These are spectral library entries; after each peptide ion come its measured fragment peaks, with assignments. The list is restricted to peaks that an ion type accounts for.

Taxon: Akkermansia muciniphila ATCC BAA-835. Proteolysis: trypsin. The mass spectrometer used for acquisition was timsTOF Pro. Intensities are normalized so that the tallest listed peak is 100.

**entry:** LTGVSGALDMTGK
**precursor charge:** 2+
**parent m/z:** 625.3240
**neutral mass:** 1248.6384
	215.141|3.4 b2
	244.130|4.3 int(GVS)
	254.148|14.0 b3-H2O
	258.145|3.2 int(TGV)
	272.161|10.4 b3
	305.178|6.0 y3
	343.234|40.1 a4
	345.175|6.6 int(TGVS)
	353.218|3.6 b4-H2O
	371.229|11.7 b4
	436.225|8.6 y4
	440.245|6.9 b5-H2O
	458.256|4.7 b5
	515.281|3.5 b6
	518.261|3.7 y11++
	551.250|13.8 y5
	559.776|4.5 y12-H2O++
	616.316|18.0 p-H2O++
	664.333|18.9 y6
	735.363|15.4 y7
	792.387|44.6 y8
	861.412|5.8 y9-H2O
	879.420|100.0 y9
	978.482|6.7 y10
	979.491|8.3 y10 13C
	1017.500|4.7 y11-H2O
	1035.510|50.7 y11
	1136.557|40.7 y12
	1249.641|92.8 p
ID confidence: 99%

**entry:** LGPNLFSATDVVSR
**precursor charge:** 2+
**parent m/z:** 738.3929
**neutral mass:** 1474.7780
	325.188|1.5 int(PNL)
	354.214|2.3 a4
	361.217|1.0 y3
	365.181|1.3 b4-NH3
	382.208|4.5 b4
	460.285|2.7 y4
	467.295|4.4 a5
	478.264|4.9 b5-NH3
	495.291|7.2 b5
	575.312|1.6 y5
	614.365|2.1 a6
	625.331|2.6 b6-NH3
	642.359|5.9 b6
	644.334|1.1 y12-H2O++
	676.360|4.5 y6
	712.361|1.4 b7-NH3
	747.396|6.0 y7
	800.425|1.3 b8
	834.427|15.9 y8
	981.497|15.1 y9
	1094.578|2.4 y10
	1287.655|2.1 y12-H2O
	1305.676|29.4 y12
	1362.695|9.3 y13
	1475.780|100.0 p
ID confidence: 99%

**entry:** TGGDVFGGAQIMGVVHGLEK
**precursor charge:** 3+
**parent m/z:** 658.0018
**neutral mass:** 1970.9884
	331.126|39.8 b4
	402.198|21.7 a5
	412.185|7.9 b5-H2O
	430.195|20.1 b5
	446.260|7.8 y4
	583.320|24.6 y5
	605.828|7.7 y11++
	669.853|7.3 y13++
	689.870|8.6 y14-NH3++
	762.340|12.2 b9
	781.447|8.2 y7
	838.478|24.7 y8
	890.398|8.7 b10
	898.954|6.4 y18-NH3++
	969.524|19.8 y9
	1082.600|7.2 y10
	1395.724|70.8 y14
	1542.806|100.0 y15
	1870.937|16.5 y19
	1971.991|52.6 p
ID confidence: 99%